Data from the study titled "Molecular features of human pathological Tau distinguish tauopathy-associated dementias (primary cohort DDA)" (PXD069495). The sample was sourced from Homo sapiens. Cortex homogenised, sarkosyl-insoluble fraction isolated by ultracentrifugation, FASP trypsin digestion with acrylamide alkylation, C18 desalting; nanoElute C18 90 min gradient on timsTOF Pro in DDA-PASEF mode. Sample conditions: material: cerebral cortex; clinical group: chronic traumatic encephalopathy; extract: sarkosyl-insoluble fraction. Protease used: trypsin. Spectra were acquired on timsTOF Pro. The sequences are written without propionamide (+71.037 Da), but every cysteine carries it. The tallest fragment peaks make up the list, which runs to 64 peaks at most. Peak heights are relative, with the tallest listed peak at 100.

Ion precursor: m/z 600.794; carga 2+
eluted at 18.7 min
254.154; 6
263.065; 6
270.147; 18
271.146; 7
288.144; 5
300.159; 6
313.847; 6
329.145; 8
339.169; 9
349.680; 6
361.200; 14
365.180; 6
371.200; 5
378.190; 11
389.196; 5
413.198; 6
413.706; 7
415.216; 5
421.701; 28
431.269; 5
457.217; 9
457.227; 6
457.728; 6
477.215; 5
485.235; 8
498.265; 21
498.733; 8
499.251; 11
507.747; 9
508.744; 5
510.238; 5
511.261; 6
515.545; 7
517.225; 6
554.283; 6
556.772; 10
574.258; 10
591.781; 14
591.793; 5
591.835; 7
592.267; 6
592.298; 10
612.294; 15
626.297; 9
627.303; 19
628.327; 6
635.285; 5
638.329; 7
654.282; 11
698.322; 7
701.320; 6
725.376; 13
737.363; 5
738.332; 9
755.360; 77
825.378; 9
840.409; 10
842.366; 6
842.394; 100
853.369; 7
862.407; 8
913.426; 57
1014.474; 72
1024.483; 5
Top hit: SVTASGAEHWR
Confidence: very strong
Modifications: none
Elemental formula: C51H77N17O17
Monoisotopic mass: 1199.5683 Da
Matched intensity: 60%
Backbone bonds with an ion: 7 of 10
Termini: one end was not made by the enzyme
What each peak is: b3-18 270.147; y2 361.200; y6^2 378.190; y7^2 421.701; y8^2 457.217; b6-18 485.235; y3 498.265; y9-18^2 498.733; y9^2 507.747; precursor-18^2 591.781; precursor-17^2 592.267; y4 627.303; y6-17 738.332; y6 755.360; y7-17 825.378; y7 842.394; y8 913.426; y9 1014.474